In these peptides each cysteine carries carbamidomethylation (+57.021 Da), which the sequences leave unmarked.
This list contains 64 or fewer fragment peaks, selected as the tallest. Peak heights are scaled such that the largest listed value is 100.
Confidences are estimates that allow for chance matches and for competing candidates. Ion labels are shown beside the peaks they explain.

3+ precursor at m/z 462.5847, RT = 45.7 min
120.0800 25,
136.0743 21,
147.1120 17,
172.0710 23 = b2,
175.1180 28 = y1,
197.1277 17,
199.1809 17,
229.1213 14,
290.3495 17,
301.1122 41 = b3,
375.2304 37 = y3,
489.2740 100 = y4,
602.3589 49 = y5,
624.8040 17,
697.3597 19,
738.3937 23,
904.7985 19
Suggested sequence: NGELLEQINSLR, confident
Modifications: none | Chemical formula: C58H100N18O21 | Cleavages seen: 6 of 11 | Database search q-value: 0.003 | Order not fixed by the main ion series: N1-G2, L4-Q7, S10-L11

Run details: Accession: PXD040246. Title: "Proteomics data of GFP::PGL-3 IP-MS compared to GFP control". The biological source of the sample is Caenorhabditis elegans. Conditions of this sample: material: embryos; treatment: heat stress (26 °C); extract: GFP-Trap immunoprecipitation. For digestion, trypsin was used. Recorded with HCD fragmentation (instrument: Orbitrap Exploris 480).